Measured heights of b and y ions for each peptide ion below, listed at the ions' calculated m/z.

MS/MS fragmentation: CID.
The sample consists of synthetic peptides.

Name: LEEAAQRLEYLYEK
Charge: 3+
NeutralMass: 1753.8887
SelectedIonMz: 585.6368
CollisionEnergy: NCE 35
peak_mz    norm. int. Ion
--------------------------------
1479.748   1          b12
1316.684   1          b11
1203.600   1          b10
1040.537   1          b9
957.493    1          y7
911.495    1          b8
844.409    2          y6
821.410    14         y13++
804.899    1          b13++
798.410    1          b7
756.888    100        y12++
740.378    1          b12++
715.366    4          y5
692.367    18         y11++
658.846    1          b11++
656.848    6          y10++
642.309    1          b6
621.330    2          y9++
602.304    1          b10++
557.301    3          y8++
552.303    1          y4
520.772    2          b9++
514.251    1          b5
479.250    1          y7++
456.251    1          b8++
443.214    2          b4
439.219    1          y3
422.708    1          y6++
399.709    1          b7++
372.177    2          b3
358.187    1          y5++
276.155    1          y2
243.134    12         b2

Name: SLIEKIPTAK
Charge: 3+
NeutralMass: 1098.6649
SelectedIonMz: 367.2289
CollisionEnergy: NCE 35
peak_mz    norm. int. Ion
--------------------------------
786.472    1          y7
684.429    5          b6
657.429    1          y6
571.345    6          b5
529.334    1          y5
506.824    2          y9++
477.287    1          b9++
450.282    100        y8++
443.250    1          b4
441.768    6          b8++
416.250    21         y4
393.740    9          y7++
391.245    1          b7++
342.718    12         b6++
329.218    19         y6++
319.198    2          y3
314.207    3          b3
286.176    1          b5++
265.171    1          y5++
218.150    1          y2
208.629    13         y4++
201.123    22         b2
147.113    1          y1

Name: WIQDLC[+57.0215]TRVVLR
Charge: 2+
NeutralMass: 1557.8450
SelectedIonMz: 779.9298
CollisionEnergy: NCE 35
peak_mz    norm. int. Ion
--------------------------------
1384.741   17         b11
1372.773   1          y11
1271.656   5          b10
1259.689   1          y10
1172.588   4          b9
1131.630   1          y9
1073.520   5          b8
1016.603   5          y8
917.419    2          b7
903.519    4          y7
816.371    1          b6
743.489    13         y6
692.874    5          b11++
686.890    8          y11++
656.340    5          b5
642.441    5          y5
636.332    5          b10++
630.348    9          y10++
586.798    9          b9++
566.319    6          y9++
543.256    6          b4
537.263    3          b8++
508.805    100        y8++
486.340    10         y4
452.263    3          y7++
428.229    2          b3
387.271    5          y3
372.248    3          y6++
300.171    3          b2
288.203    2          y2

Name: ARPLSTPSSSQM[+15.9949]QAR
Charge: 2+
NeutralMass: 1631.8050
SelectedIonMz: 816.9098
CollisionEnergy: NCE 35
peak_mz    norm. int. Ion
--------------------------------
1458.701   41         b14
1405.674   100        y13
1259.605   19         b12
1195.537   19         y11
1112.569   26         b11
1108.505   17         y10
1007.457   60         y9
984.511    21         b10
910.405    6          y8
897.479    23         b9
781.391    31         y14++
736.341    30         y6
729.854    15         b14++
703.341    41         y13++
630.306    17         b12++
626.362    39         b6
598.272    13         y11++
525.314    2          b5
504.232    9          y9++
438.282    9          b4
374.215    5          y3
362.211    10         b7++
228.146    7          b2